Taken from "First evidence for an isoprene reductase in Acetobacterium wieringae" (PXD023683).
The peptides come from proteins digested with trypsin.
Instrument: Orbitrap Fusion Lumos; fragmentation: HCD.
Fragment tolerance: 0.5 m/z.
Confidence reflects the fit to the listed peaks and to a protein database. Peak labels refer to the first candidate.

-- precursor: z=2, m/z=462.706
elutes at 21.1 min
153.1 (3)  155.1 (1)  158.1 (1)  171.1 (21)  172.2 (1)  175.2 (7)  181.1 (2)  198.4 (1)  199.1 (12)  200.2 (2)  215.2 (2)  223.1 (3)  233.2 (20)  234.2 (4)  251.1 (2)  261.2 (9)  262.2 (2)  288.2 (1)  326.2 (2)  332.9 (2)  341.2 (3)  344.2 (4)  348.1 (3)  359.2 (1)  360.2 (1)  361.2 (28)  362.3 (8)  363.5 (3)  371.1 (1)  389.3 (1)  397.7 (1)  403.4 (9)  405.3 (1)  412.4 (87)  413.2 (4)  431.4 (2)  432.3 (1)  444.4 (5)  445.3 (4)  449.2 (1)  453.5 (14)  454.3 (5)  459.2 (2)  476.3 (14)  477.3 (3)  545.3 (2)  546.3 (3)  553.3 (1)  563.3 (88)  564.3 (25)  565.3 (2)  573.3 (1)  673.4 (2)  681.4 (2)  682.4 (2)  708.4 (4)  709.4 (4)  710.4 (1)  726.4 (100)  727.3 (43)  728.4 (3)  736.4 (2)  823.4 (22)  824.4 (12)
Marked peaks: a2 at 171.1; y1 at 175.2; b2 at 199.1; y3 at 361.2; b3 at 362.3; y7-H2O^2 at 403.4; y7^2 at 412.4; precursor-H2O^2 at 453.5; y4 at 476.3; y4+i at 477.3; y5 at 563.3; y6-H2O at 708.4; y6-NH3 at 709.4; y6-NH3+i at 710.4; y6 at 726.4; y6+i at 727.3; y7 at 823.4; y7+i at 824.4
Peptide call: TPYSDGER, probability 0.99
PTMs: none; Molecular formula: C38H57N11O16; Theoretical neutral mass: 923.3985 Da; Matched intensity: 76%; Backbone bonds with an ion: 6 of 7; Precursor neutral mass: 923.397 Da; Order not shown by the fragments: G6-E7